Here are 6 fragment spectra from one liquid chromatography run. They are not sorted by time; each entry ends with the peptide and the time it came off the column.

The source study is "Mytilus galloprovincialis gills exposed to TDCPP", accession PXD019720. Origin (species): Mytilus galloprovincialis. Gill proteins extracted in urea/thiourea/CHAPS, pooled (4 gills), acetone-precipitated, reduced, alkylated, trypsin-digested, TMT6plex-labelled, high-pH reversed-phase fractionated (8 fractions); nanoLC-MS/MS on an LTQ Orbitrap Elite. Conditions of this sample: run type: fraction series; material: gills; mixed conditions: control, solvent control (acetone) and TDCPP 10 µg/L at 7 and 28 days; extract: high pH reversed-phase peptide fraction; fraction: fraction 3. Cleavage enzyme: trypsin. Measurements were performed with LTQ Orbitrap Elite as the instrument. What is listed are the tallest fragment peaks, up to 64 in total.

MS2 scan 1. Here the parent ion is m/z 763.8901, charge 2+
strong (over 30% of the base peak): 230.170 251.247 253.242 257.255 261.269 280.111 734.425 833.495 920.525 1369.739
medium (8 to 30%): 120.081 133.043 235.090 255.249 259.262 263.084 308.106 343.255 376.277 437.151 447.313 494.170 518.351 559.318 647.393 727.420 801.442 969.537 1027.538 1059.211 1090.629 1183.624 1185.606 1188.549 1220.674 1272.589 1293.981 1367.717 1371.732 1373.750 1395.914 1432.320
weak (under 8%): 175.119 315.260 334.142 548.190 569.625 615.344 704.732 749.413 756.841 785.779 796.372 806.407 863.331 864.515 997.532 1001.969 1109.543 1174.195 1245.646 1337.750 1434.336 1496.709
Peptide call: C(cam)FEGLSVSEAAK(tmt) (confident)
Fragment matches: 376.277 -> y1 | 447.313 -> y2 | 518.351 -> y3 | 647.393 -> y4 | 734.425 -> y5 | 833.495 -> y6 | 920.525 -> y7 | 1090.629 -> y9 | 308.106 -> b2 | 437.151 -> b3 | 494.170 -> b4 | 133.043 -> a1 | 280.111 -> a2 | 334.142 -> internal FEG | 120.081 -> F immonium | 230.170 -> intact tag
Elution time: 107.7 minutes

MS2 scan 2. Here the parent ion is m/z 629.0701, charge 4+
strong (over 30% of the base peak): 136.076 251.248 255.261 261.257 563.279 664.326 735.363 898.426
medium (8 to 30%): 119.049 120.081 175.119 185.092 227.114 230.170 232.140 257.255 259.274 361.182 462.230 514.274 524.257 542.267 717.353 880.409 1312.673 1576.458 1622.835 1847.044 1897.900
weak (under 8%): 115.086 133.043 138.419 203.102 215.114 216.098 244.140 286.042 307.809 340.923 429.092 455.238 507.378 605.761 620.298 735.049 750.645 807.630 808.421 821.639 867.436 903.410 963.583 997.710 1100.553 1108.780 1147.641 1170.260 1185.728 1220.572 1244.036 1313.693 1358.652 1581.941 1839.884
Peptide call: SRPNSPAK(tmt)GFENTYATTTEGR (confident)
Fragment matches: 175.119 -> y1 | 232.140 -> y2 | 361.182 -> y3 | 462.230 -> y4 | 563.279 -> y5 | 664.326 -> y6 | 735.363 -> y7 | 898.426 -> y8 | 244.140 -> b2 | 455.238 -> b4 | 542.267 -> b5 | 808.421 -> b13++ | 215.114 -> y2-NH3 | 717.353 -> y7-H2O | 880.409 -> y8-H2O | 227.114 -> b2-NH3 | 524.257 -> b5-H2O | 514.274 -> a5 | 185.092 -> internal SP | 203.102 -> internal TT | 216.098 -> internal NT | 120.081 -> F immonium | 136.076 -> Y immonium | 230.170 -> intact tag
Elution time: 64.1 minutes

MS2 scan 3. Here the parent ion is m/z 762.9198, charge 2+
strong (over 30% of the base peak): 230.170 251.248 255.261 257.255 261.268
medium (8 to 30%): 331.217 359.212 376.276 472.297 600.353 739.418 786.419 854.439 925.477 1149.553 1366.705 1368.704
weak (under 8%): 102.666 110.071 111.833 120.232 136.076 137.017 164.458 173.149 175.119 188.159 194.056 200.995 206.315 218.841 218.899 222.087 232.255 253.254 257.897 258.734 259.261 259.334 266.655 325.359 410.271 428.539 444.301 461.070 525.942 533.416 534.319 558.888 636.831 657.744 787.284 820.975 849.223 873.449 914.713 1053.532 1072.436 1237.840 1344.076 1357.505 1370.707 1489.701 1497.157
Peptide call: (tmt)-EIQADSFEK(tmt) (confident)
Fragment matches: 376.276 -> y1 | 739.418 -> y4 | 854.439 -> y5 | 925.477 -> y6 | 1053.532 -> y7 | 359.212 -> b1 | 472.297 -> b2 | 600.353 -> b3 | 786.419 -> b5 | 873.449 -> b6 | 1149.553 -> b8 | 331.217 -> a1 | 444.301 -> a2 | 230.170 -> intact tag
Elution time: 106.3 minutes

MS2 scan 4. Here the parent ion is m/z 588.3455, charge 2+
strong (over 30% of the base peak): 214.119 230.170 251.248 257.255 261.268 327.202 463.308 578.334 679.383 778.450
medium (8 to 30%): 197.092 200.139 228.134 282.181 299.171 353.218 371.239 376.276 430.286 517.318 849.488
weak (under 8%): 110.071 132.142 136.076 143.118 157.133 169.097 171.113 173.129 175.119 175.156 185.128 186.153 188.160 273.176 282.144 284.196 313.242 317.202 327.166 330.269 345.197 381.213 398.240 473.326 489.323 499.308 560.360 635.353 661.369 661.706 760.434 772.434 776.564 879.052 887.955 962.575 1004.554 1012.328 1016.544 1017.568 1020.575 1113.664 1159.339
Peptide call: VNLAVTDSK(tmt) (confident)
Fragment matches: 376.276 -> y1 | 463.308 -> y2 | 578.334 -> y3 | 679.383 -> y4 | 778.450 -> y5 | 849.488 -> y6 | 962.575 -> y7 | 214.119 -> b2 | 327.202 -> b3 | 398.240 -> b4 | 661.369 -> y4-H2O | 760.434 -> y5-H2O | 197.092 -> b2-NH3 | 381.213 -> b4-NH3 | 143.118 -> internal AV-CO | 157.133 -> internal LA-CO | 171.113 -> internal AV | 185.128 -> internal LA | 200.139 -> internal NL-CO | 228.134 -> internal NL | 284.196 -> internal LAV | 299.171 -> internal NLA | 230.170 -> intact tag
Elution time: 74.6 minutes

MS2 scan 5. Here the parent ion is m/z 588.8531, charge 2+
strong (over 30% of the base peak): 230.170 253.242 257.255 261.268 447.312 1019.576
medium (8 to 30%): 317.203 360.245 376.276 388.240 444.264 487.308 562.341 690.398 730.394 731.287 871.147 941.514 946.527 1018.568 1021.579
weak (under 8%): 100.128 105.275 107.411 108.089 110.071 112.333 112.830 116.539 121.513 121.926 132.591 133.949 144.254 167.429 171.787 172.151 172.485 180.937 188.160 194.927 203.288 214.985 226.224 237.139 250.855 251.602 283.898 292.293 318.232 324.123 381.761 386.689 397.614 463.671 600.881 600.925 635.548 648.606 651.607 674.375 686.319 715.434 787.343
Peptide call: (tmt)-SAVQN(deam)AK(tmt) (confident)
Fragment matches: 376.276 -> y1 | 447.312 -> y2 | 562.341 -> y3 | 690.398 -> y4 | 317.203 -> b1 | 388.240 -> b2 | 487.308 -> b3 | 730.394 -> b5 | 360.245 -> a2 | 230.170 -> intact tag
Elution time: 44.9 minutes

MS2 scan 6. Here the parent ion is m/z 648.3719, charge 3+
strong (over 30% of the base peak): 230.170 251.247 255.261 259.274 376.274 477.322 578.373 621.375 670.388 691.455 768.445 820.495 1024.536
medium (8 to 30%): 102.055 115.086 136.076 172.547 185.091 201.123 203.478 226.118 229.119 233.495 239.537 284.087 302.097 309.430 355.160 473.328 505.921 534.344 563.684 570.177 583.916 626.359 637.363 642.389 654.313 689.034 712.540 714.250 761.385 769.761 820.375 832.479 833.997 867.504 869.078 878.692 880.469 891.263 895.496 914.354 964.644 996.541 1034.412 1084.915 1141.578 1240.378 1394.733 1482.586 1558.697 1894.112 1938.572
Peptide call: ALRDTLPQEVELTTK(tmt) (confident)
Fragment matches: 376.274 -> y1 | 477.322 -> y2 | 578.373 -> y3 | 691.455 -> y4 | 820.495 -> y5 | 637.363 -> y9++ | 670.388 -> b6 | 895.496 -> b8 | 1024.536 -> b9 | 642.389 -> a6 | 867.504 -> a8 | 996.541 -> a9 | 355.160 -> internal PQE | 102.055 -> E immonium | 230.170 -> intact tag
Elution time: 112.9 minutes